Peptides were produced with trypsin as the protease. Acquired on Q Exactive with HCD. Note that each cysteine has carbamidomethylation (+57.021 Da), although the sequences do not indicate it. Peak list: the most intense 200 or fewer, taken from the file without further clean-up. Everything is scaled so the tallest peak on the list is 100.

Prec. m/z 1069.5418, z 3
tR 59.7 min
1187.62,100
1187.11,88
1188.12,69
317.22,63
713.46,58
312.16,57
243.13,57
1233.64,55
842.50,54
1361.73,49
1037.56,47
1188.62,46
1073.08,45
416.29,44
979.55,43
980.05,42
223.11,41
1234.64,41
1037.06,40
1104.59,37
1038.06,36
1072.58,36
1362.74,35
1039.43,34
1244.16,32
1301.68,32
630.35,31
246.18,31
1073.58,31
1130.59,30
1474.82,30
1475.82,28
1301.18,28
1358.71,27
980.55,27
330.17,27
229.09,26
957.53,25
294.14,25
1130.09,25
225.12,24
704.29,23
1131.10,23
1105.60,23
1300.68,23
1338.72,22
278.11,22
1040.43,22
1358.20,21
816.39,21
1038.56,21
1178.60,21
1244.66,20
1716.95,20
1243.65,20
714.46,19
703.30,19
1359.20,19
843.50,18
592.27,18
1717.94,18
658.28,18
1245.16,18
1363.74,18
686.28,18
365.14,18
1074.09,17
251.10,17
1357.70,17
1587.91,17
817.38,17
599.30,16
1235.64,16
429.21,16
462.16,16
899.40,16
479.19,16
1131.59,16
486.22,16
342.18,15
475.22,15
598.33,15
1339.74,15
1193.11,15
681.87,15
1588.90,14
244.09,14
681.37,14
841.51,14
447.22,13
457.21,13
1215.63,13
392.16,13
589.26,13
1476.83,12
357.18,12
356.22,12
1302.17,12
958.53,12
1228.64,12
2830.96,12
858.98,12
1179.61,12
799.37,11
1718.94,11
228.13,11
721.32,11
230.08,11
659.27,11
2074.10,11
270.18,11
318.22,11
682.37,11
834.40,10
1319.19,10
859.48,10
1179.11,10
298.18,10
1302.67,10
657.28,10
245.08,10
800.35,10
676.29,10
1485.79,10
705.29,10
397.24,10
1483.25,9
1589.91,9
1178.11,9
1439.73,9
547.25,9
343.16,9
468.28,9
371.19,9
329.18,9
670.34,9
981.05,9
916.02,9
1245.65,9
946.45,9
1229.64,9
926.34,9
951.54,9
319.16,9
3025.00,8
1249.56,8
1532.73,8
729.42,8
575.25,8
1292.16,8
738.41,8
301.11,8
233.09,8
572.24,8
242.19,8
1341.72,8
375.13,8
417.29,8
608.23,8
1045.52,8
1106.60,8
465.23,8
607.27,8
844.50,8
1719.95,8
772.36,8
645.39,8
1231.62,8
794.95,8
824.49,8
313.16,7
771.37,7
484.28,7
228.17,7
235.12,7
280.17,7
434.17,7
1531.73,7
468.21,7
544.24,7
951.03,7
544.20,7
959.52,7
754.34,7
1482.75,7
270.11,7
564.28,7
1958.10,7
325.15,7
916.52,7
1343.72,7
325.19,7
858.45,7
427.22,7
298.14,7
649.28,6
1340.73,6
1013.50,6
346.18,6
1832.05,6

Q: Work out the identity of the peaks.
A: 223.11 internal SY-CO, 225.12 b2-H2O, 228.13 internal NI, 228.17 y2-H2O, 229.09 internal NN, 230.08 internal ND, 233.09 internal SY-H2O, 242.19 internal IK, 243.13 b2, 244.09 internal AN(deam)G, 245.08 internal DE, 246.18 y2, 251.10 internal SY, 270.18 internal VVA, 278.11 internal YN, 280.17 internal PTV-H2O, 298.18 internal PTV, 301.11 internal NDA, 312.16 b3-H2O, 313.16 b3-H2O M+1, 317.22 y3, 318.22 y3 M+1, 330.17 b3, 342.18 internal NNI, 343.16 internal IND, 356.22 internal IEI, 357.18 internal N(deam)GAI, 365.14 internal SYN, 371.19 internal GAIE, 392.16 internal YNN, 397.24 internal PTVV, 416.29 y4, 417.29 y4 M+1, 427.22 internal EPTV, 457.21 internal NIND, 468.28 internal PTVVA, 475.22 b4-H2O, 479.19 internal SYNN, 589.26 b5-H2O, 607.27 b5, 681.37 y12^2, 681.87 y12^2 M+1, 682.37 y12^2 M+2, 703.30 b6-H2O, 704.29 b6-NH3, 705.29 b6-NH3 M+1, 713.46 y7, 714.46 y7 M+1, 721.32 b6, 816.39 b7-H2O, 817.38 b7-H2O M+1, 824.49 y8-H2O, 834.40 b7, 842.50 y8, 843.50 y8 M+1, 844.50 y8 M+2, 858.98 y15^2, 859.48 y15^2 M+1, 951.03 y17^2, 951.54 y17^2 M+1, 957.53 y9, 958.53 y9 M+1, 959.52 y9 M+2, 979.55 y18^2, 980.05 y18^2 M+1, 980.55 y18^2 M+2, 981.05 y18^2 M+3, 1037.06 y19^2, 1037.56 y19^2 M+1, 1038.06 y19^2 M+2, 1038.56 y19^2 M+3, 1072.58 y20^2, 1073.08 y20^2 M+1, 1073.58 y20^2 M+2, 1074.09 y20^2 M+3, 1104.59 y10, 1105.60 y10 M+1, 1106.60 y10 M+2, 1130.09 y21^2, 1130.59 y21^2 M+1, 1131.10 y21^2 M+2, 1131.59 y21^2 M+3, 1178.11 y22-H2O^2, 1178.60 y22-NH3^2, 1179.11 y22-NH3^2 M+1, 1179.61 y22-NH3^2 M+2, 1187.11 y22^2, 1187.62 y22^2 M+1, 1188.12 y22^2 M+2, 1188.62 y22^2 M+3, 1215.63 y11-H2O, 1233.64 y11, 1234.64 y11 M+1, 1235.64 y11 M+2, 1243.65 y23^2, 1244.16 y23^2 M+1, 1244.66 y23^2 M+2, 1245.16 y23^2 M+3, 1292.16 y24-NH3^2, 1300.68 y24^2, 1301.18 y24^2 M+1, 1301.68 y24^2 M+2, 1302.17 y24^2 M+3, 1343.72 y12-H2O, 1357.70 y25^2, 1358.20 y25^2 M+1, 1358.71 y25^2 M+2, 1359.20 y25^2 M+3, 1361.73 y12, 1362.74 y12 M+1, 1363.74 y12 M+2, 1474.82 y13, 1475.82 y13 M+1, 1476.83 y13 M+2, 1482.75 y27^2, 1483.25 y27^2 M+1, 1587.91 y14, 1716.95 y15, 1717.94 y15 M+1, 1718.94 y15 M+2, 1719.95 y15 M+3, 1958.10 y18

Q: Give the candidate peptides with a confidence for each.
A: ELSYNNINDAN(deam)GAIEIIKEFDEPTVVAVK - 99%